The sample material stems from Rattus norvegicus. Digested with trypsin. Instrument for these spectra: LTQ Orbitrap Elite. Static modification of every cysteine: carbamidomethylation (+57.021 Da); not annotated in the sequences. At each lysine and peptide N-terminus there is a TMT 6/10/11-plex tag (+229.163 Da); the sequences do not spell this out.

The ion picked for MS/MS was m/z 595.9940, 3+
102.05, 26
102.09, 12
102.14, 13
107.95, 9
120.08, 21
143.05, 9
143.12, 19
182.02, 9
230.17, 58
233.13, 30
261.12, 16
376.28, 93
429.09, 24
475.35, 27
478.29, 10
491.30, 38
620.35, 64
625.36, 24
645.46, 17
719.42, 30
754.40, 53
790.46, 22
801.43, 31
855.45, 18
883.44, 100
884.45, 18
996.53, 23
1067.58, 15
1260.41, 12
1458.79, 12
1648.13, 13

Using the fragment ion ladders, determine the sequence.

Precursor m/z 595.9940 at 3+ works out to 1784.960 Da neutral mass.

The y series is read from the C-terminus and starts from water plus a proton (19.018):
y1 376.28: +357.26 = K(+229.16)
y2 491.30: +115.02 = D
y3 620.35: +129.05 = E
y4 719.42: +99.07 = V
From the last y ion up to MH+: 1066.55 = unidentified residues

b ions in order from the N-terminus, measured from a proton (1.007):
b2 478.29: +477.28 = a gap that fits F + T, after taking off the terminal +229.16 (order open)
b3 625.36: +147.07 = F
b4 754.40: +129.04 = E
b5 883.44: +129.04 = E
b6 996.53: +113.09 = L/I

The complement of y 719.42 lies 71.02 from b 996.53: A

Partial sequence: {477.28}FEELAVEDK. Read L as L or I.

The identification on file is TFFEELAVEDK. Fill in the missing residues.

Gap 477.28 -> [+229.1629]-TF (477.279)
Whole peptide: calculated 1784.960 Da, measured 1784.960.

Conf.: 99%
Marked peaks: 102.05 is Imm-E, 120.08 is Imm-F, 230.17 is tag ion, 376.28 is y1, 478.29 is b2, 491.30 is y2, 620.35 is y3, 625.36 is b3, 719.42 is y4, 754.40 is b4, 883.44 is b5, 996.53 is b6